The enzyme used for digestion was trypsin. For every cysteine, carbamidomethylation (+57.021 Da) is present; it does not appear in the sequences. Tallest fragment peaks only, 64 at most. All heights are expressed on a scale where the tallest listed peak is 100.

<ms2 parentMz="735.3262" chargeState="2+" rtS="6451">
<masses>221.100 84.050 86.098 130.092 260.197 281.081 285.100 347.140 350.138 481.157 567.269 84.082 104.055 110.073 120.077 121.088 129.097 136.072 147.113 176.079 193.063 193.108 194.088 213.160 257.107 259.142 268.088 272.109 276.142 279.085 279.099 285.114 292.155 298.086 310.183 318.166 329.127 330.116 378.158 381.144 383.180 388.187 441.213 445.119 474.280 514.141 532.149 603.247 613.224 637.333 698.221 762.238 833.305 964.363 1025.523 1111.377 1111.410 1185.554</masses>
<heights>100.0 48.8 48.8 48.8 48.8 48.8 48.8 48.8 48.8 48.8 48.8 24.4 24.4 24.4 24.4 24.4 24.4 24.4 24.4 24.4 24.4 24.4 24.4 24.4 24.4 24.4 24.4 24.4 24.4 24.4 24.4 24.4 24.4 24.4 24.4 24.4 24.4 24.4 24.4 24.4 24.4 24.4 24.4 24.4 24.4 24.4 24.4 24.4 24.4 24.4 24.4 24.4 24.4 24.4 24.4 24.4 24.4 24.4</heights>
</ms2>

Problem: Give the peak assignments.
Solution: 147.113 -> y_1, 260.197 -> y_2, 474.280 -> y_4, 637.333 -> y_5, 1025.523 -> y_9, 1185.554 -> y_10, 285.100 -> b_2, 445.119 -> b_3, 532.149 -> b_4, 762.238 -> b_6, 833.305 -> b_7, 1111.410 -> b_9, 221.100 -> b_2-CH4SO, 514.141 -> b_4-H2O, 613.224 -> b_5-H2O, 257.107 -> a_2, 329.127 -> int(CSV-H2O), 347.140 -> int(CSV), 378.158 -> int(YDV), 84.082 -> imm. K-NH3, 86.098 -> imm. L/I, 104.055 -> imm. M, 110.073 -> imm. H, 136.072 -> imm. Y

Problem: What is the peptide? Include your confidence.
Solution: M[Oxidation]HCSVMAYDVIK (0.99)

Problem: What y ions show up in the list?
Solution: y1, y2, y4, y5, y9 and y10.

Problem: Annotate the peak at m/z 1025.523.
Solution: At m/z 1025.523: y_9, corresponding to the last 9 residues (SVMAYDVIK), charge 1+.

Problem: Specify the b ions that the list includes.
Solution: b2, b3, b4, b6, b7 and b9.

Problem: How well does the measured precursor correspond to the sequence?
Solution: Theoretical m/z = 735.3329, thus error = -9.1 ppm.